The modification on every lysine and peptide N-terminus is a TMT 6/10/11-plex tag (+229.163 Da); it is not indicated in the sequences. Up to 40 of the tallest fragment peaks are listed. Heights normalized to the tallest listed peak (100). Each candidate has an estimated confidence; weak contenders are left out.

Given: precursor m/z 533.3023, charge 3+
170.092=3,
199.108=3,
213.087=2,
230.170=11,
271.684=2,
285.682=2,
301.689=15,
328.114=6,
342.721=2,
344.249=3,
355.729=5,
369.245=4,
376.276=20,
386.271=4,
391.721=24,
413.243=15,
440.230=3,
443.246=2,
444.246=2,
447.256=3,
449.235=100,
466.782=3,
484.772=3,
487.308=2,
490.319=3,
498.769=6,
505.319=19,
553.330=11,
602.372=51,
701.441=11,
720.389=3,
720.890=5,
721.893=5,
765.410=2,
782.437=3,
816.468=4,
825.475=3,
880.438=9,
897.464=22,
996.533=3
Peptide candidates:
1. RPSPDDVPEK (prob. 0.99)
Modified residues: only the fixed ones; Theoretical neutral mass: 1596.8877 Da; Matched intensity: 83%; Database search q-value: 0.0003; From protein: Arylalkylamine N-acetyltransferase 1 (speck, Q94521); Protein positions: 130-139; Protein's organism: Drosophila melanogaster; Order not fixed by the main ion series: P2-S3, P4-D5
Fragment matches:
y1	376.276
y2	505.319
y3	602.372
y3++	301.689
y4	701.441
y5	816.468
b1	386.271
b3++	285.682
b5	782.437
b5++	391.721
b6	897.464
b6++	449.235
b7	996.533
b7++	498.769
y2-H2O	487.308
b3-NH3	553.330
b5-NH3	765.410
b6-NH3	880.438
b6-H2O++	440.230
int. PD	213.087
int. PDD	328.114
whole tag	230.170

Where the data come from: The material is from Drosophila melanogaster. The sample: run type: fraction series; strain: w1118; material: thorax (skeletal muscle), male; mixed conditions: age 1 week and 8 weeks; fraction: 3. Enzyme used for proteolysis: trypsin. The spectra come from Orbitrap Fusion, and fragmentation was by HCD.